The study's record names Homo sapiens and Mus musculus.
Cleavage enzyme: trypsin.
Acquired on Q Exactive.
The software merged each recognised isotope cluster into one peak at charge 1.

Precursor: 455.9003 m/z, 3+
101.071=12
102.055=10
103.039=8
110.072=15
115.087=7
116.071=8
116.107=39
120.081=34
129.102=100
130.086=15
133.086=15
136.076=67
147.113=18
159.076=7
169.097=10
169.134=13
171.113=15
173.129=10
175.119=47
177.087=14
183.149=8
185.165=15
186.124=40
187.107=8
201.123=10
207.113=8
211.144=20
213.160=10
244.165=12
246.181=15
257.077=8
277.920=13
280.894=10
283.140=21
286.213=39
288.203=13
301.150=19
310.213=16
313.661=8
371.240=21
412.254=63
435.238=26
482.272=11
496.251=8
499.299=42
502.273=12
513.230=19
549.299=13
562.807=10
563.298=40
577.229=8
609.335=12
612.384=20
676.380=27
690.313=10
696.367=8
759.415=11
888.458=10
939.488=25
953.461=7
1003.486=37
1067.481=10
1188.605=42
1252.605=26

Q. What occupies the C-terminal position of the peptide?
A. Residue: arginine (R).

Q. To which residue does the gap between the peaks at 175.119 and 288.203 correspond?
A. The residue mass of leucine or isoleucine (L/I) is 113.084, which matches the gap of 113.084.

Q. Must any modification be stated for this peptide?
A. Yes, modified as follows: oxidation on M6 and oxidation on M9.

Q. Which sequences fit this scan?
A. IGKDEM(ox)LQM(ox)IR (confidence 0.99)

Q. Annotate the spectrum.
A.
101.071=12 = immonium Q
102.055=10 = immonium E
103.039=8 = ?
110.072=15 = ?
115.087=7 = ?
116.071=8 = ?
116.107=39 = ?
120.081=34 = ?
129.102=100 = ?
130.086=15 = ?
133.086=15 = ?
136.076=67 = ?
147.113=18 = ?
159.076=7 = ?
169.097=10 = ?
169.134=13 = ?
171.113=15 = b2
173.129=10 = ?
175.119=47 = y1
177.087=14 = ?
183.149=8 = ?
185.165=15 = ?
186.124=40 = ?
187.107=8 = ?
201.123=10 = ?
207.113=8 = ?
211.144=20 = ?
213.160=10 = ?
244.165=12 = ?
246.181=15 = ?
257.077=8 = ?
277.920=13 = ?
280.894=10 = ?
283.140=21 = ?
286.213=39 = ?
288.203=13 = y2
301.150=19 = ?
310.213=16 = ?
313.661=8 = ?
371.240=21 = y3-CH4SO
412.254=63 = ?
435.238=26 = y3
482.272=11 = ?
496.251=8 = ?
499.299=42 = y4-CH4SO
502.273=12 = ?
513.230=19 = ?
549.299=13 = ?
562.807=10 = ?
563.298=40 = y4
577.229=8 = ?
609.335=12 = ?
612.384=20 = y5-CH4SO
676.380=27 = y5
690.313=10 = b6
696.367=8 = ?
759.415=11 = y6-CH4SO
888.458=10 = y7-CH4SO
939.488=25 = ?
953.461=7 = ?
1003.486=37 = y8-CH4SO
1067.481=10 = y8
1188.605=42 = y10-CH4SO
1252.605=26 = y10